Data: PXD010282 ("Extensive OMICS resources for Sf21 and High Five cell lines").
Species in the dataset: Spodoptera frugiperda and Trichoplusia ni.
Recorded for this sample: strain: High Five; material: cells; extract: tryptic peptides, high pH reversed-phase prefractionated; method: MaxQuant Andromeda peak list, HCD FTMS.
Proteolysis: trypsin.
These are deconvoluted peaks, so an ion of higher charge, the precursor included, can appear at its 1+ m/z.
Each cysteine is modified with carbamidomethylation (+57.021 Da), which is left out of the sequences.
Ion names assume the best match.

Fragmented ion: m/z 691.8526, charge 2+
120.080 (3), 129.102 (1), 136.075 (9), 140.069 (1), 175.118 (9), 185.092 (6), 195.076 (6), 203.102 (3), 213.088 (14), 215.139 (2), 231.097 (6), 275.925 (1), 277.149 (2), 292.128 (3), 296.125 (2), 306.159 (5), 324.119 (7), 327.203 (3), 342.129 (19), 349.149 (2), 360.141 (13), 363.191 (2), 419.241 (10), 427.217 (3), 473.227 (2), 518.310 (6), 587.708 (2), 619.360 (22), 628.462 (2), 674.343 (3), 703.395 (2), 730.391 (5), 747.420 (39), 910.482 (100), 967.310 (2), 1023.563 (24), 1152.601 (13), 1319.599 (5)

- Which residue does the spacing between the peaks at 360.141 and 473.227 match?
  The match is leucine or isoleucine (L/I): gap 113.086, residue mass 113.084.

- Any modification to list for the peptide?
  No, nothing to report.

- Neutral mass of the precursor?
  In daltons, 1381.691, from (m/z − 1.00728) × 2.

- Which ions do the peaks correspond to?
  175.12: y1 +R, 306.16: y2 +M, 419.24: y3 +L, 518.31: y4 +V, 619.36: y5 +T, 747.42: y6 +Q, 910.48: y7 +Y, 1023.56: y8 +I, 1152.60: y9 +E, 231.10: b2 +ET, 360.14: b3 +E, 473.23: b4 +I, 730.39: y6-NH3, 213.09: b2-H2O, 342.13: b3-H2O, 203.10: a2, 292.13: int YQ, 136.08: imm. Y

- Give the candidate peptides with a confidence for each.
  ETEIYQTVLMR
Confidence in the match: near certain